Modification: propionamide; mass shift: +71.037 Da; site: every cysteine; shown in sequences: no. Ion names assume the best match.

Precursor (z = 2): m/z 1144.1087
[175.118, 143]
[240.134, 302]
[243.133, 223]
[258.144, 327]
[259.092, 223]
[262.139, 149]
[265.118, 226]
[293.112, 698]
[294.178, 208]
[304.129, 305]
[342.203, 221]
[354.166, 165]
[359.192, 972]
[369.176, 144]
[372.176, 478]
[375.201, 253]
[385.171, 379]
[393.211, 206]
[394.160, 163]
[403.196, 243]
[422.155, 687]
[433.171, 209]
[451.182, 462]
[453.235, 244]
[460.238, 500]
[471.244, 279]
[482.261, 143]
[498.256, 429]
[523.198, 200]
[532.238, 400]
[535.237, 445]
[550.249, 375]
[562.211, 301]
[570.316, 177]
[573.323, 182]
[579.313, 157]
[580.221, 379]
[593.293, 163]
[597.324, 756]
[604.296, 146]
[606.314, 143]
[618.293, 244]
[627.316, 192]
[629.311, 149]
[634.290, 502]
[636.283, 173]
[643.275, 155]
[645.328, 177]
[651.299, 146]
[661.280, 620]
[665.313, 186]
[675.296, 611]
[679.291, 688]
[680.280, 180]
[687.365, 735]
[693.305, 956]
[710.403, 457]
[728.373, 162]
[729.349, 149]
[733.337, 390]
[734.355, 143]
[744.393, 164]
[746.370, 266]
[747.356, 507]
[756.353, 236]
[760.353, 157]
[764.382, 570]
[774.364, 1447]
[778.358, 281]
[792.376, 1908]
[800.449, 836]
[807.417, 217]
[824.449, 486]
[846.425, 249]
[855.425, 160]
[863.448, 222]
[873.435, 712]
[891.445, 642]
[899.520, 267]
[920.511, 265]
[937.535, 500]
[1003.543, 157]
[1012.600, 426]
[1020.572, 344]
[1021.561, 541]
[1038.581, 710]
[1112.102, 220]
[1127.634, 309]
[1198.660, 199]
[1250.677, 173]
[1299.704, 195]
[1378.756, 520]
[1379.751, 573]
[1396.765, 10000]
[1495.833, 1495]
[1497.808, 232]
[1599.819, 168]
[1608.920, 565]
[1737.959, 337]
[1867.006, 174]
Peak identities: no assignments
Top hit: not identified

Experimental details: Viral lysates: SDS lysis, SDS-PAGE and in-gel trypsin digestion, 60 min gradient. Cells: SDS lysis, bead beating and sonication, S-Trap in-solution trypsin digestion, 120 min gradient. Nano-LC-MS/MS on Q Exactive Plus or HF, positive mode, data-dependent HCD. The sample: method: Q Exactive HF. Protein digestion was performed with trypsin. Fragmentation method: HCD.